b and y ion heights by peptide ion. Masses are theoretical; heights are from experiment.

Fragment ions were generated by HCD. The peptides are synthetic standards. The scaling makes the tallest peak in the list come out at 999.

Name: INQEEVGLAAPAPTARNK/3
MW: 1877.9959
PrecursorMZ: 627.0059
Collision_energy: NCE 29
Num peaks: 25
147.113 80 y1
228.134 200 b2
343.701 300 y6²⁺
356.193 30 b3
427.746 420 y8²⁺
463.264 130 y9²⁺
485.235 30 b4
498.783 100 y10²⁺
555.325 20 y11²⁺
583.836 300 y12²⁺
589.342 60 y5
614.278 20 b5
633.370 180 y13²⁺
686.394 480 y6
697.891 230 y14²⁺
757.432 80 y7
762.412 250 y15²⁺
770.368 180 b7
826.442 300 y16²⁺
854.484 999 y8
883.452 290 b8
925.521 210 y9
954.489 60 b9
996.559 150 y10
1166.664 80 y12

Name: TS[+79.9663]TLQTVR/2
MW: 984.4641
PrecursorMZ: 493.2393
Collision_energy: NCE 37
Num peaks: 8
175.119 360 y1
269.053 20 b2
274.187 110 y2
308.692 20 y5²⁺
375.235 450 y3
503.294 999 y4
616.378 709 y5
717.425 160 y6

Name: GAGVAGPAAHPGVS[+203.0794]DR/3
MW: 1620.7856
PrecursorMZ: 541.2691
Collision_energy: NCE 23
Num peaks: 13
129.066 30 b2
186.087 50 b3
285.156 130 b4
356.193 60 b5
413.214 20 b6
485.733 10 y7²⁺
605.297 140 y10²⁺
633.807 450 y11²⁺
669.326 999 y12²⁺
718.860 30 y13²⁺
747.371 130 y14²⁺
833.400 50 y6
970.459 10 y7

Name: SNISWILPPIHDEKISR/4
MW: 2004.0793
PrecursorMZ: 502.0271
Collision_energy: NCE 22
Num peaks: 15
202.082 80 b2
315.166 20 b3
316.690 20 y5²⁺
397.888 280 y10³⁺
435.582 50 y11³⁺
535.303 50 y13³⁺
547.801 130 y9²⁺
564.314 40 y14³⁺
588.278 40 b5
596.328 999 y10²⁺
602.009 20 y15³⁺
652.870 160 y11²⁺
701.362 170 b6
709.412 40 y12²⁺
814.446 20 b7

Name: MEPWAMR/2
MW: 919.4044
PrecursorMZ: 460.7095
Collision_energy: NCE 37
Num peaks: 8
175.119 280 y1
261.090 130 b2
306.159 80 y2
330.668 220 y5²⁺
377.197 539 y3
563.276 849 y4
660.329 999 y5
789.371 50 y6

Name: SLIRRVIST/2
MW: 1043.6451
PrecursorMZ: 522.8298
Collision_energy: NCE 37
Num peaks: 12
120.066 548 y1
201.123 999 b2
207.098 783 y2
313.708 744 b5²⁺
314.207 235 b3
320.182 59 y3
363.243 353 b6²⁺
419.785 353 b7²⁺
422.772 157 y7²⁺
463.301 842 b8²⁺
470.309 118 b4
575.351 274 y5

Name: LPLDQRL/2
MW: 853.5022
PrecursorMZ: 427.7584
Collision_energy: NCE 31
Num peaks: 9
132.102 10 y1
211.144 190 b2
288.203 30 y2
371.216 999 y6²⁺
416.262 769 y3
439.255 10 b4
531.289 699 y4
644.373 849 y5
741.425 500 y6

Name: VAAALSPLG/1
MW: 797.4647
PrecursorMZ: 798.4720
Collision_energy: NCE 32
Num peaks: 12
171.113 90 b2
189.123 90 y2
242.150 360 b3
286.176 999 y3
313.187 410 b4
373.208 519 y4
426.271 160 b5
486.292 20 y5
513.303 120 b6
610.356 70 b7
628.366 10 y7
723.440 20 b8

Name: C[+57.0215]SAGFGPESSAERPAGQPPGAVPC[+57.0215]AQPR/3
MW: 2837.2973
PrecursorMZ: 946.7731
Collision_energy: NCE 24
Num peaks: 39
248.070 70 b2
272.172 20 y2
319.107 120 b3
364.679 30 y6²⁺
376.129 110 b4
523.197 140 b5
526.769 20 y10²⁺
575.295 999 y11²⁺
580.218 70 b6
668.783 20 b13²⁺
728.351 160 y6
751.880 60 y15²⁺
752.828 20 b15²⁺
781.339 20 b16²⁺
806.314 30 b8
827.419 30 y7
829.931 70 y16²⁺
845.368 220 b17²⁺
893.346 10 b9
893.894 60 b18²⁺
894.452 20 y17²⁺
929.971 70 y18²⁺
942.421 10 b19²⁺
955.478 20 y9
973.487 110 y19²⁺
1006.450 30 b21²⁺
1017.003 110 y20²⁺
1052.531 110 y10
1055.984 50 b22²⁺
1081.524 20 y21²⁺
1130.050 370 y22²⁺
1149.583 220 y11
1158.561 769 y23²⁺
1180.458 10 b12
1232.095 130 y24²⁺
1260.606 210 y25²⁺
1296.125 70 y26²⁺
1336.559 30 b13
1689.729 130 b17

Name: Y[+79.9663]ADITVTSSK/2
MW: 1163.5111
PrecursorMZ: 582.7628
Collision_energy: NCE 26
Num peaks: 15
147.113 20 y1
234.145 50 y2
315.074 699 b2
321.177 140 y3
422.225 350 y4
430.101 310 b3
521.293 230 y5
543.185 100 b4
622.341 999 y6
644.233 60 b5
735.425 310 y7
743.301 30 b6
844.349 10 b7
850.452 609 y8
921.489 80 y9

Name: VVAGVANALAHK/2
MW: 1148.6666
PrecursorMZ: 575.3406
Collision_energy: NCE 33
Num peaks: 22
147.113 160 y1
199.144 639 b2
270.181 80 b3
284.172 190 y2
327.203 210 b4
355.209 140 y3
362.709 50 y7²⁺
412.243 40 y8²⁺
426.271 30 b5
440.754 100 y9²⁺
468.293 80 y4
476.272 320 y10²⁺
497.308 10 b6
525.806 100 y11²⁺
539.330 80 y5
653.373 190 y6
682.388 20 b8
724.410 549 y7
823.478 140 y8
880.500 360 y9
951.537 999 y10
1050.605 40 y11

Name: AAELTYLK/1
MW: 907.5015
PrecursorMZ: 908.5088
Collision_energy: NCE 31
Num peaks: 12
143.081 282 b2
147.113 373 y1
260.197 404 y2
272.124 989 b3
385.208 434 b4
423.260 999 y3
486.256 726 b5
524.308 757 y4
637.392 414 y5
649.319 454 b6
762.403 121 b7
766.435 222 y6

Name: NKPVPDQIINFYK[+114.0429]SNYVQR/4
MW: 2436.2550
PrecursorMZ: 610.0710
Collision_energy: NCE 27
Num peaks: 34
175.119 150 y1
243.145 20 b2
303.178 290 y2
326.177 110 b6²⁺
340.198 50 b3
390.206 340 b7²⁺
402.246 380 y3
439.266 370 b4
446.748 350 b8²⁺
503.290 90 b9²⁺
504.765 160 y7²⁺
515.932 20 y11³⁺
536.319 40 b5
560.311 50 b10²⁺
565.309 230 y4
586.296 440 y8²⁺
596.313 20 y13³⁺
633.846 30 b11²⁺
651.346 290 b6
659.831 480 y9²⁺
679.352 220 y5
715.377 30 b12²⁺
716.852 609 y10²⁺
766.384 729 y6
773.394 470 y11²⁺
779.405 999 b7
829.936 90 y12²⁺
836.446 30 b13²⁺
892.489 559 b8
1005.573 50 b9
1008.522 270 y7
1018.515 30 b16²⁺
1171.585 170 y8
1318.654 30 y9